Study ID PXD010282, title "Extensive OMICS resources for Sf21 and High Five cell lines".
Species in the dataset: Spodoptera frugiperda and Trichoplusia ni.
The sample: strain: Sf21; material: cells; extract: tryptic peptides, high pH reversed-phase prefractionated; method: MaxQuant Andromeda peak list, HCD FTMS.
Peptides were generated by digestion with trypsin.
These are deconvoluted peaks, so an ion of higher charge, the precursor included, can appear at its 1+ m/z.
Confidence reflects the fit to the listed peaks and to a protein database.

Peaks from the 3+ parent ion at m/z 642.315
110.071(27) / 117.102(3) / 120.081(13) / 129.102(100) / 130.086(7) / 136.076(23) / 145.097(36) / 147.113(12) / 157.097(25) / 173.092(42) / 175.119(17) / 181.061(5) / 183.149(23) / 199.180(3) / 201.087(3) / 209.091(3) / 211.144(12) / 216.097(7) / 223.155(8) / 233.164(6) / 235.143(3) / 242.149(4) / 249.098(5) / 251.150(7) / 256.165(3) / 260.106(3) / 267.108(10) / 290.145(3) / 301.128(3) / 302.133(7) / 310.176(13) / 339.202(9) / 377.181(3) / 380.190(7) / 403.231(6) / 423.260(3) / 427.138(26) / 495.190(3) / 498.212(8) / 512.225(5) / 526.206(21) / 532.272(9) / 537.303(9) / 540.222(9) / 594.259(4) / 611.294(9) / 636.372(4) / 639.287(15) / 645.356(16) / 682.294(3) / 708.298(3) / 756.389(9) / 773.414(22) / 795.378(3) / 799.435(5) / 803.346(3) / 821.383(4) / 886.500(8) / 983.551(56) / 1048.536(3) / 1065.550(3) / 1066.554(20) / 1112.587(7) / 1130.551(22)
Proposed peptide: GVVC[Carbamidomethyl]EHIPSM[Oxidation]YVNLYK (secure, 99%)
Mods: carbamidomethylation on C4 and oxidation on M10
Chemical formula: C86H133N21O25S2
Calculated mass: 1923.9223 Da
Explained intensity: 46%
Bond coverage: 10 of 15
Protein match: Uncharacterized protein LOC118276548 (LOC118276548, A0A9R0DF67)
Protein's organism: Spodoptera frugiperda
Order not fixed by the main ion series: G1-V2, C4-H6, P8-M10
What each peak is: Imm-H (110.071) | a2 (129.102) | y1-NH3 (130.086) | Imm-Y (136.076) | y1 (147.113) | b2 (157.097) | b3 (256.165) | y2 (310.176) | int(YVN) (377.181) | int(EHI) (380.190) | y3 (423.260) | int(C[Carbamidomethyl]EH) (427.138) | int(PSM[Oxidation]Y) (495.190) | int(VC[Carbamidomethyl]EH) (526.206) | y4 (537.303) | int(C[Carbamidomethyl]EHI) (540.222) | int(PSM[Oxidation]YV) (594.259) | y5 (636.372) | b6 (682.294) | int(PSM[Oxidation]YVN) (708.298) | b7 (795.378) | y6 (799.435) | y9-CH4SO (1066.554) | y9 (1130.551)